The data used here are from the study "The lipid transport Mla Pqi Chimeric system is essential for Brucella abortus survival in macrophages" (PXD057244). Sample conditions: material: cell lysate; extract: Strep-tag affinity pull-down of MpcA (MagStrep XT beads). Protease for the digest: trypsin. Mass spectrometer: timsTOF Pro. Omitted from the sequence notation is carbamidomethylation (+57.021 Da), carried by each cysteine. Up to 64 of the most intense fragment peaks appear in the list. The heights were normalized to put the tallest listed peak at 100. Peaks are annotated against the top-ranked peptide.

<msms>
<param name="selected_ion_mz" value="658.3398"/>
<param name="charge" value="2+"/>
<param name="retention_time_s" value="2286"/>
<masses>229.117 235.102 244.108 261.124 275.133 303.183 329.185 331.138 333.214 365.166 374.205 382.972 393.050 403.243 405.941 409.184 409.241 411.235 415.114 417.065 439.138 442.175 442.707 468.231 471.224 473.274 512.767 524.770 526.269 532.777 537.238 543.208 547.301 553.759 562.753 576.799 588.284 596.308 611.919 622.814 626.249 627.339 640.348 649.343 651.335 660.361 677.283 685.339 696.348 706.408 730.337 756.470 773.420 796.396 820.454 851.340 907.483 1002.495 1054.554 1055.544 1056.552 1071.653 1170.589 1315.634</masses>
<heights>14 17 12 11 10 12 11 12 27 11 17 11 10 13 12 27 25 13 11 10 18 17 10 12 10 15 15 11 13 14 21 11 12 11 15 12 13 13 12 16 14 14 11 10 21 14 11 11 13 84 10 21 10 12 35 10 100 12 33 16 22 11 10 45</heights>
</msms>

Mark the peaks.
- 244.108: b2-H2O
- 333.214: y3
- 374.205: int. PYI
- 409.184: b3
- 473.274: int. PYIV
- 706.408: y6
- 820.454: y7
- 907.483: y8
- 1054.554: y9

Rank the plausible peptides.
1. FNFSNPYIVSK | secure, 99%